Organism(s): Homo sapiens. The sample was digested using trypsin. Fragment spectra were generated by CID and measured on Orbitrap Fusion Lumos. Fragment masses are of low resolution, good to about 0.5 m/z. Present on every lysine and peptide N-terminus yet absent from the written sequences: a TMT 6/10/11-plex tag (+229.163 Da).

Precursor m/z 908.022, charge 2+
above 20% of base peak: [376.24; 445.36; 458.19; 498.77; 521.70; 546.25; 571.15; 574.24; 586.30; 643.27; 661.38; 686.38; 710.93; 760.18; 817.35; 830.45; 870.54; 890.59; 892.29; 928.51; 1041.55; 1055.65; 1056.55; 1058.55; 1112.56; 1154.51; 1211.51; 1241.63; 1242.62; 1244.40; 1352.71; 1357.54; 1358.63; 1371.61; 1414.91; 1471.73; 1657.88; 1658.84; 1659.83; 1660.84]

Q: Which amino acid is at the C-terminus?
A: Arginine, written R.

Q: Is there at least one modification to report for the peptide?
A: No modification to report.

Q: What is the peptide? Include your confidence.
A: NTESVGQLWLGLLR [0.99]

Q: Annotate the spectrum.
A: b2 (445.36) | y4 (458.19) | a3 (546.25) | y5 (571.15) | b3 (574.24) | b4-H2O (643.27) | b4 (661.38) | b5 (760.18) | b6 (817.35) | y7 (870.54) | y9 (1055.65) | y9 iso1 (1056.55) | b8 (1058.55) | y10 (1154.51) | y11 (1241.63) | y11 iso1 (1242.62) | b9 (1244.40) | b10 (1357.54) | b11 (1414.91) | y13 (1471.73)

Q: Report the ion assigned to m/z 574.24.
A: mz=574.24; ion=b3; description=the first 3 residues (NTE), charge 1+

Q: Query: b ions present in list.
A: b2, b3, b4, b5, b6, b8, b9, b10 and b11.